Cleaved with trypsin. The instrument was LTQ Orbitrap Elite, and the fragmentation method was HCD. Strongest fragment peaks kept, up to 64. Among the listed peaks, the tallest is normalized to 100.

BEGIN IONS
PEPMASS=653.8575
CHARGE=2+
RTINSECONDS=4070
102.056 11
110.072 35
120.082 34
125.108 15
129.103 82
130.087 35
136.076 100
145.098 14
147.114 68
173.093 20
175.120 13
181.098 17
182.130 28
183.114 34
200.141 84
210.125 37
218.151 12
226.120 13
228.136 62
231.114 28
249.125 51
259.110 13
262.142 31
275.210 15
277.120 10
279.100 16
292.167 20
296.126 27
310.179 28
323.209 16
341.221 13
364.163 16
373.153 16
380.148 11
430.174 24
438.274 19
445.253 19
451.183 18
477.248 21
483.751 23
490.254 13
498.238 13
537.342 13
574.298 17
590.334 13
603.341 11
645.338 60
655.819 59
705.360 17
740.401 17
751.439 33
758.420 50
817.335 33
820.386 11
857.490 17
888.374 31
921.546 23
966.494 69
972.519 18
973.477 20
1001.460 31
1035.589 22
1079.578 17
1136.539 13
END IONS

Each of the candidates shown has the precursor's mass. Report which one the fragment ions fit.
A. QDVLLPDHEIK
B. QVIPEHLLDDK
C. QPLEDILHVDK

Answer: B (QVIPEHLLDDK). Tally of matched b and y ions: 1 for A, 11 for B and 3 for C.

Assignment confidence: very high
Assigned peaks: 200.141: a2; 129.103: y1-H2O; 966.494: y8; 147.114: y1; 228.136: b2; 645.338: precursor-NH3^2; 210.125: b2-H2O; 130.087: y1-NH3; 110.072: imm. H; 262.142: y2; 483.751: y8^2; 477.248: IPEH internal; 438.274: b4; 705.360: PEHLLD internal; 740.401: y6; 1079.578: y9; 323.209: b3-H2O; 364.163: PEH internal; 590.334: PEHLL internal; 490.254: y4; 341.221: b3; 102.056: imm. E; 603.341: y5
Probable co-eluting peptide: ATYDVIAEGNVR, charge 2, m/z 654.34; its peaks: 173.093: b2; 175.120: y1; 445.253: y4; 451.183: b4; 574.298: y5; 758.420: y7; 857.490: y8; 972.519: y9